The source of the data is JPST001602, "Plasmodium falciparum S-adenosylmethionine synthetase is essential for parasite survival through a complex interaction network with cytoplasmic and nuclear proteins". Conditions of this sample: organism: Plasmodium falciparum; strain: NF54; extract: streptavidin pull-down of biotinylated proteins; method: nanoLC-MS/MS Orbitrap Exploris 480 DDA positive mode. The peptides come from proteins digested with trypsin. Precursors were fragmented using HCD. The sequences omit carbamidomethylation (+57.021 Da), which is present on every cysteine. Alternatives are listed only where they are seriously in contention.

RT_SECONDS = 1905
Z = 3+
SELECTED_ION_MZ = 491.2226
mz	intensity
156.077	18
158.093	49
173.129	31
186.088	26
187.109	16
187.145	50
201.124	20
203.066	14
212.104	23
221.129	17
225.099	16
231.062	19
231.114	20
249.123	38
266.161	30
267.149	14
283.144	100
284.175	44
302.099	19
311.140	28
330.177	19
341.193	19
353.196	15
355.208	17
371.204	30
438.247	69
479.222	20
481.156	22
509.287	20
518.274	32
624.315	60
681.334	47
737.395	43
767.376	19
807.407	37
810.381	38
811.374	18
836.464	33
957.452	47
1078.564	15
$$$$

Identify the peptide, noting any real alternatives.
NADDVFEYFSHK
Match confidence: 99%

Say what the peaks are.
  158.093 a2
  957.452 y7
  681.334 y5
  284.175 y2
  810.381 y6
  518.274 y4
  266.161 y2-H2O
  371.204 y3
  186.088 b2
  479.222 y7^2
  302.099 int(ADD)
  353.196 y3-H2O
  267.149 y2-NH3

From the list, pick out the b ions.
b2.

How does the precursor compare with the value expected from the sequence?
The calculated m/z comes out at 491.2211, for an error of +3.0 ppm.